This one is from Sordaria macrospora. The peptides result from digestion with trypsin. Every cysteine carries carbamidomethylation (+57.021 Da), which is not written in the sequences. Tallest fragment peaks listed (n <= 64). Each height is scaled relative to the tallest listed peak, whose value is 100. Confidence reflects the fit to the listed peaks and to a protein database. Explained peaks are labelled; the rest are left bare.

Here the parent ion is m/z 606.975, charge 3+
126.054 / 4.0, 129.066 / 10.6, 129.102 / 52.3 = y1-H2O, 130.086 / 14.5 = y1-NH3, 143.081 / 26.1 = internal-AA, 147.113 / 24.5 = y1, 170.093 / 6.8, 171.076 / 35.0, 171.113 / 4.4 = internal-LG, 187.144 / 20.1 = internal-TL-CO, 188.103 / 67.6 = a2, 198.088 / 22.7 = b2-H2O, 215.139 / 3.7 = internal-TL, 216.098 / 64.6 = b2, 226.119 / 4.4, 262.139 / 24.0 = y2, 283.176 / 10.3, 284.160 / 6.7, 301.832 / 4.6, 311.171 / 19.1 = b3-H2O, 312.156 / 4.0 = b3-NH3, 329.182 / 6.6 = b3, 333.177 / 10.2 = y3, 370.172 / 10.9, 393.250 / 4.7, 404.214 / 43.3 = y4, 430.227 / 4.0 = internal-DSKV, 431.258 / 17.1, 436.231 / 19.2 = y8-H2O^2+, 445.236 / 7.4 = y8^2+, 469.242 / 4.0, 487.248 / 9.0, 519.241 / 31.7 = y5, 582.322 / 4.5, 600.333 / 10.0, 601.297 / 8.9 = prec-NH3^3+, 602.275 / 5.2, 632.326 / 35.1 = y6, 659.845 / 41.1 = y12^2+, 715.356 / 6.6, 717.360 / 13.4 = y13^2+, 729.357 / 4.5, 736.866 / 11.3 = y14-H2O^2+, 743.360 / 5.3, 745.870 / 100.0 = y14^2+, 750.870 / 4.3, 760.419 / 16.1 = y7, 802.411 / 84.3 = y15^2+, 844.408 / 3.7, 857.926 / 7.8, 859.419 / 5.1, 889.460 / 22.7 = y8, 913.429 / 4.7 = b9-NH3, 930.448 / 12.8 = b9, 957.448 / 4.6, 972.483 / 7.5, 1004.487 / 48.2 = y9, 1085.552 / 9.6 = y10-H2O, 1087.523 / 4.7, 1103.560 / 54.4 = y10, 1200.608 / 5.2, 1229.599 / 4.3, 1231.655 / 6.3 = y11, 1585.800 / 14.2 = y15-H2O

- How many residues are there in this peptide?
  Peptide length = 17 residues.

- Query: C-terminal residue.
  Residue: lysine (K).

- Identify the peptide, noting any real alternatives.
  NTLGDSKVDEKLDAADK
Certainty: 99%

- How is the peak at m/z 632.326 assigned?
  For m/z 632.326, the assignment is y6: the last 6 residues (LDAADK), charge 1+.

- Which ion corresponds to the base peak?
  m/z 745.870 is y14^2+: the last 14 residues (GDSKVDEKLDAADK), charge 2+.